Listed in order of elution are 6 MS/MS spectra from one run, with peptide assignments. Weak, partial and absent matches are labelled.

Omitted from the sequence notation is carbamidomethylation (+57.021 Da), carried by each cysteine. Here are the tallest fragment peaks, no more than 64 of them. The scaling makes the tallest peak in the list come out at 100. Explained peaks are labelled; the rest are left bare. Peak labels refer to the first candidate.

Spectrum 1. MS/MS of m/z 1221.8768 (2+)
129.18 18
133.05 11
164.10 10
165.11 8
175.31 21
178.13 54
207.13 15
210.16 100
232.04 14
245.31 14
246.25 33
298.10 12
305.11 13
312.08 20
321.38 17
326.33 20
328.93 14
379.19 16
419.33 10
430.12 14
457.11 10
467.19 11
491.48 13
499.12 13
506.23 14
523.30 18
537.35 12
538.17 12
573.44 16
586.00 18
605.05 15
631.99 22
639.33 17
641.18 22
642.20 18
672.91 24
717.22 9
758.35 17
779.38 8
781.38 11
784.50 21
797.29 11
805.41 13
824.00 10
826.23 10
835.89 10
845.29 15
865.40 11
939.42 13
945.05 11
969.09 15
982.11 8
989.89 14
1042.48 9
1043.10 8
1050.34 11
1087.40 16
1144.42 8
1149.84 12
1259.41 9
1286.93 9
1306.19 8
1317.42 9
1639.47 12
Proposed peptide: unassigned
Neutral mass: 2441.739 Da

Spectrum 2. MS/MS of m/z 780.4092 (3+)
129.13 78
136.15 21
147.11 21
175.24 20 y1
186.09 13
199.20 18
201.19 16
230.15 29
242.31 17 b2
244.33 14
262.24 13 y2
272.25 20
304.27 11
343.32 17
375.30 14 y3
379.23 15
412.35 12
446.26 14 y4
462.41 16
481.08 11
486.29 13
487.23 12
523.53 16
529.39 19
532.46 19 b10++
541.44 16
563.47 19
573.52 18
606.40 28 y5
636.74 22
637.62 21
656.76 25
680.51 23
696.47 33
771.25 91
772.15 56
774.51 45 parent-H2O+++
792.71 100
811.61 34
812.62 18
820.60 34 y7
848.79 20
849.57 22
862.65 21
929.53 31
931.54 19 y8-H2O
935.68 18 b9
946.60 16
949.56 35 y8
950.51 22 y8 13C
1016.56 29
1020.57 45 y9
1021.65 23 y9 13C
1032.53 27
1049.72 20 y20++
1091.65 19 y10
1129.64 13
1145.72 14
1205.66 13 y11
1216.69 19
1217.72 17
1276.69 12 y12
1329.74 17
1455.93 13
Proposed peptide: LKPSSPPEVQANAAETLCAISR (secure)
Neutral mass: 2338.206 Da

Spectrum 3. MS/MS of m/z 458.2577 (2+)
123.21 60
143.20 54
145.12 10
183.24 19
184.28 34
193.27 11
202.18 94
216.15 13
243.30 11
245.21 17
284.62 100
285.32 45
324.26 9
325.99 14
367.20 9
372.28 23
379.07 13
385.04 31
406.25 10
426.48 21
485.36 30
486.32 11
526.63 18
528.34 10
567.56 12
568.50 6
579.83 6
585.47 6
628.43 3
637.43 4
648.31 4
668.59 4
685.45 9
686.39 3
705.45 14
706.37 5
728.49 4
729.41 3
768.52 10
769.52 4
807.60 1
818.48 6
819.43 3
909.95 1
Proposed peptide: no peptide assigned
Neutral mass: 914.501 Da

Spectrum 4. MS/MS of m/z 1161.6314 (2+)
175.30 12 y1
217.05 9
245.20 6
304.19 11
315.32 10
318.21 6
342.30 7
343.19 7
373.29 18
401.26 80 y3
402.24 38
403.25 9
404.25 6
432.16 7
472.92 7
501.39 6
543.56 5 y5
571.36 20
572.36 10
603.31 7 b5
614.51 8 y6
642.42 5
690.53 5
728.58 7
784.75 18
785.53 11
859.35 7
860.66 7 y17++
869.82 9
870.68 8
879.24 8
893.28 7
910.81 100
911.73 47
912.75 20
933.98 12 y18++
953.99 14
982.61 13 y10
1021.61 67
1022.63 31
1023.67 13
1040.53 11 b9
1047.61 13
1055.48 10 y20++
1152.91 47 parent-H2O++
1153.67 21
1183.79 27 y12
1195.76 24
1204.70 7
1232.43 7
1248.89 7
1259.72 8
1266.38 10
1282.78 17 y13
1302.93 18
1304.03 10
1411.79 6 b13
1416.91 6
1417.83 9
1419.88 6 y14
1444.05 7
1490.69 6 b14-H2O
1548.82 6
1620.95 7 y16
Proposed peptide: IVQDFVSNHVSNAPSLAAALIR (secure)
Neutral mass: 2321.248 Da

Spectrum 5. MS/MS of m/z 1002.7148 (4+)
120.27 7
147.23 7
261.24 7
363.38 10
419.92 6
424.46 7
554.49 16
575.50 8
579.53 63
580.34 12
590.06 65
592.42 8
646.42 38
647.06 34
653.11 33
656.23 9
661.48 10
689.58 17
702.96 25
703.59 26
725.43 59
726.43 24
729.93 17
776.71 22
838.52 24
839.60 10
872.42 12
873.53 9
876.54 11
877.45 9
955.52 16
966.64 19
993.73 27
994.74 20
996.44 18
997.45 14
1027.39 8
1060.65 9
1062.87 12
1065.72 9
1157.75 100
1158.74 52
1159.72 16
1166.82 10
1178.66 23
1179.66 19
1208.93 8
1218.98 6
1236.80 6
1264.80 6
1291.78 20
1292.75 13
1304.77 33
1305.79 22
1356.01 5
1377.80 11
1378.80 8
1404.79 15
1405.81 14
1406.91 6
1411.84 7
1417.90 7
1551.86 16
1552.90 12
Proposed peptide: not identified
Neutral mass: 4006.830 Da

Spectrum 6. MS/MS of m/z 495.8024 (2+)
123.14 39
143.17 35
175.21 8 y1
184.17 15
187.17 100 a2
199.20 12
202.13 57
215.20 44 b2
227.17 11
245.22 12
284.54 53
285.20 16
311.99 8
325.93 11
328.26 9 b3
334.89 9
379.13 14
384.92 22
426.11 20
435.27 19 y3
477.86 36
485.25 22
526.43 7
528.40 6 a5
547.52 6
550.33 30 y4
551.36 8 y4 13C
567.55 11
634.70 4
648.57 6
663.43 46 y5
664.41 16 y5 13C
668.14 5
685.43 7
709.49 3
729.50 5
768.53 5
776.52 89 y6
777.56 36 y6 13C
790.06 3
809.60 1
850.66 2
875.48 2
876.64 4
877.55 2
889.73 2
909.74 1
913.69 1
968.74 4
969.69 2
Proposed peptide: TLLLDLFR (probable)
Neutral mass: 989.590 Da

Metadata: Organism: Arabidopsis thaliana. Protease: trypsin. Run on Orbitrap Fusion. MS2 resolution: low (0.5 m/z tolerance).